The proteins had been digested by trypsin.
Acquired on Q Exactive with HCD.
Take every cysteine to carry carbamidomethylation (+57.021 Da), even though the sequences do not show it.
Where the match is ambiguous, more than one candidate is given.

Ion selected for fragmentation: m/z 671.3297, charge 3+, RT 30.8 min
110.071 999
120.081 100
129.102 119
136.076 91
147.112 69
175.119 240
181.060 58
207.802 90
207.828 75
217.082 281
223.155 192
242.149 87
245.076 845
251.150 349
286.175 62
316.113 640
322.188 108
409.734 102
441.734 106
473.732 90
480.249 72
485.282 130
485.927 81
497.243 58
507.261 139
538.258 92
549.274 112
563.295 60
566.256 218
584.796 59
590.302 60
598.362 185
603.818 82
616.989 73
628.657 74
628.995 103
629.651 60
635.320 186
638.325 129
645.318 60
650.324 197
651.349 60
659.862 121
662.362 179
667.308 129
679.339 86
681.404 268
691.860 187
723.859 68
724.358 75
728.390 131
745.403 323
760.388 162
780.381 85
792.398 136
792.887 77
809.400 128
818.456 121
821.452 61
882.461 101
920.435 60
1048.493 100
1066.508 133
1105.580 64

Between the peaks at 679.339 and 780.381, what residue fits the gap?
The peaks are 101.042 apart, matching threonine (T) with residue mass 101.048.

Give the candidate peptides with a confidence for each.
DEALHLTGTQHM[Oxidation]LNLM[Oxidation]R
Estimated confidence: 99%
Not ruled out: -

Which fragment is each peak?
m/z 175.119: y1
m/z 549.274: y4
m/z 662.362: y5
m/z 809.400: y6
m/z 473.732: y7 2+
m/z 723.859: y12 2+
m/z 792.398: y13 2+
m/z 245.076: b2
m/z 316.113: b3
m/z 566.256: b5
m/z 679.339: b6
m/z 780.381: b7
m/z 1066.508: b10
m/z 485.282: y4-CH4SO
m/z 598.362: y5-CH4SO
m/z 745.403: y6-CH4SO
m/z 882.461: y7-CH4SO
m/z 441.734: y7-CH4SO 2+
m/z 691.860: y12-CH4SO 2+
m/z 760.388: y13-CH4SO 2+
m/z 920.435: b9-H2O
m/z 1048.493: b10-H2O
m/z 217.082: a2
m/z 538.258: a5
m/z 223.155: internal LH-CO
m/z 251.150: internal LH
m/z 322.188: internal ALH
m/z 110.071: imm(H)
m/z 724.358: y12 2+ isotope

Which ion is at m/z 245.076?
m/z 245.076 represents b2, namely the first 2 residues (DE), charge 1+.

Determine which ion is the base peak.
The annotation at m/z 110.071 is imm(H), which stands for the immonium ion of histidine.

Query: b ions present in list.
b2, b3, b5, b6, b7 and b10.

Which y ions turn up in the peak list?
y1, y4, y5, y6, y7, y12 and y13.